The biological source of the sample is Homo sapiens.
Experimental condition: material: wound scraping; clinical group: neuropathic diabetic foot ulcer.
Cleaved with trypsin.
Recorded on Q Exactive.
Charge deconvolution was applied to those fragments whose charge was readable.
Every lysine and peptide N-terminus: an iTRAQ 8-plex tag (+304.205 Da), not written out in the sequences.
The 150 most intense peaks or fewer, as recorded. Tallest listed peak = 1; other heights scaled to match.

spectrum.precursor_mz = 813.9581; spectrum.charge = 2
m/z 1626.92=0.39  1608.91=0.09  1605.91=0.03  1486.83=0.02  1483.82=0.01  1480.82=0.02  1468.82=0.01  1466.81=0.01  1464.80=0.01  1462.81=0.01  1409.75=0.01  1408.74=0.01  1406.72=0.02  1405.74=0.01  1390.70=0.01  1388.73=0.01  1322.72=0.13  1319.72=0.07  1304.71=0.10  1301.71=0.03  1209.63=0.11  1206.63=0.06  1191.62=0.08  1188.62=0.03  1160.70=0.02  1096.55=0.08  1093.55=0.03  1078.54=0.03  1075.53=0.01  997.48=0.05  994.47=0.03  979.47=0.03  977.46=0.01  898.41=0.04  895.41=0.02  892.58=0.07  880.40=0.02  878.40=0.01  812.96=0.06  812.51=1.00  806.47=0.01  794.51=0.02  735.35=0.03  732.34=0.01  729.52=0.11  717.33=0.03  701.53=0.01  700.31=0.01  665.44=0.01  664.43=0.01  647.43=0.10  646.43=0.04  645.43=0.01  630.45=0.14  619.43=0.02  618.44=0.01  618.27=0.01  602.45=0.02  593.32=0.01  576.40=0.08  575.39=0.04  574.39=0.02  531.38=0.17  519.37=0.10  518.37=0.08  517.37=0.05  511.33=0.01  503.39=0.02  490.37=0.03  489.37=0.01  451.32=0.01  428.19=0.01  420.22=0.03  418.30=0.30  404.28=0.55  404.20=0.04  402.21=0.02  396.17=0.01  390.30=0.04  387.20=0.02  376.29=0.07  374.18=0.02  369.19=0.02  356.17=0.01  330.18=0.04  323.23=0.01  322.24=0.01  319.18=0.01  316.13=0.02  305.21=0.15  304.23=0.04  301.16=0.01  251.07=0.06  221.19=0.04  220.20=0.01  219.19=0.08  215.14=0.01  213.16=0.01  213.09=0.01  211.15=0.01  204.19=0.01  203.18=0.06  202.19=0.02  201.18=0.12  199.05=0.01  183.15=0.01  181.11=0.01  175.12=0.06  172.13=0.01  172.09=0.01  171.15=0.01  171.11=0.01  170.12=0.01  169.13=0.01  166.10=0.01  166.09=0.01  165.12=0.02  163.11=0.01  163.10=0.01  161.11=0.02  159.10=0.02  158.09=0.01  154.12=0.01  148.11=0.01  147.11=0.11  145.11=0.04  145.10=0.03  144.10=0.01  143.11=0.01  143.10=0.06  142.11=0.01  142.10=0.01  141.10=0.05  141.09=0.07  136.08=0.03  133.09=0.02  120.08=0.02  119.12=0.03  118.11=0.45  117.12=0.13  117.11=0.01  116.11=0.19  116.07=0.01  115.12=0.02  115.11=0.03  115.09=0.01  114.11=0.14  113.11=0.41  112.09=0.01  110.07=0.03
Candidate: LLVHQRM[Oxidation]H[Oxidation]TR (confidence 0.20); else LLVH[Oxidation]QRM[Oxidation]HTR (confidence 0.20)
Assignments (first sequence): 110.07 [imm. H]; 112.09 [imm. R-NH3]; 113.11 [reporter ion]; 114.11 [reporter ion]; 115.11 [reporter ion]; 115.12 [reporter ion]; 116.11 [reporter ion]; 117.11 [reporter ion]; 117.12 [reporter ion]; 118.11 [reporter ion]; 119.12 [reporter ion]; 158.09 [y1-NH3]; 175.12 [y1]; 305.21 [intact tag]; 390.30 [a1]; 418.30 [b1]; 503.39 [a2]; 531.38 [b2]; 602.45 [a3]; 630.45 [b3]; 979.47 [y7-H2O]; 997.48 [y7]; 1078.54 [y8-H2O]; 1096.55 [y8]; 1191.62 [y9-H2O]; 1209.63 [y9]; 1626.92 [parent]